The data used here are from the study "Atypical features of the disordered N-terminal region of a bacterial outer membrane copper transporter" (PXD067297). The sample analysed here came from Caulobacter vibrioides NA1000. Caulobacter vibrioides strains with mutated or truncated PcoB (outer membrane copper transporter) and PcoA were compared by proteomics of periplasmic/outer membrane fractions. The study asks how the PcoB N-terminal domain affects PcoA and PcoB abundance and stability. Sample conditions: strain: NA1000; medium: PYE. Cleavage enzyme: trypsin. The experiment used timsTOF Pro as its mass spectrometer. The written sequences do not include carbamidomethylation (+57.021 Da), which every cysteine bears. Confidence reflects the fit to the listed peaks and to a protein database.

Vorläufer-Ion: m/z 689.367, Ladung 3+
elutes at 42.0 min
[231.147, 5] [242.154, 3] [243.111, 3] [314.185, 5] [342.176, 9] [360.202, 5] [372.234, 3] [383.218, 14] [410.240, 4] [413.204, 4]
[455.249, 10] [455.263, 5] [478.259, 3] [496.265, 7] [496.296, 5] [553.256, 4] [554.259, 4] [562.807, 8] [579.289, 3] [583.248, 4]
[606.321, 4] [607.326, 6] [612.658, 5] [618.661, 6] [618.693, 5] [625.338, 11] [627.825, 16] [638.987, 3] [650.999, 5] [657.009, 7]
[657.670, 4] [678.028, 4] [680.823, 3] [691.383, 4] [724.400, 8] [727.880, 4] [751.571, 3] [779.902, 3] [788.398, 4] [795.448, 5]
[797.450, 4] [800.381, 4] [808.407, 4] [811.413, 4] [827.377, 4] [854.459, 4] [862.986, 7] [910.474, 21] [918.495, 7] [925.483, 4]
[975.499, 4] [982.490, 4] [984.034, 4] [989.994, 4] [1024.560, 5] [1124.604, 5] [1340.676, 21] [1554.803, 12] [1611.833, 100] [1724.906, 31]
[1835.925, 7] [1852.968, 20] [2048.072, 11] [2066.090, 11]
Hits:
* VNQIGTLSETIDAVELAHR	very strong
Modifications: none | Calculated mass: 2065.0804 Da | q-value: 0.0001 | From protein: Enolase (eno, B8GW68) | Protein positions: 338-356
Marked peaks: 314.185 (a3); 342.176 (b3); 383.218 (y3); 455.263 (b4); 496.296 (y4); 562.807 (y10^2); 607.326 (y5-H2O); 625.338 (y5); 724.400 (y6); 795.448 (y7); 854.459 (y16-NH3^2); 910.474 (y8); 975.499 (y18-NH3^2); 1124.604 (y10); 1340.676 (y12); 1554.803 (y14); 1611.833 (y15); 1724.906 (y16); 1835.925 (y17-NH3); 1852.968 (y17); 2066.090 (prec)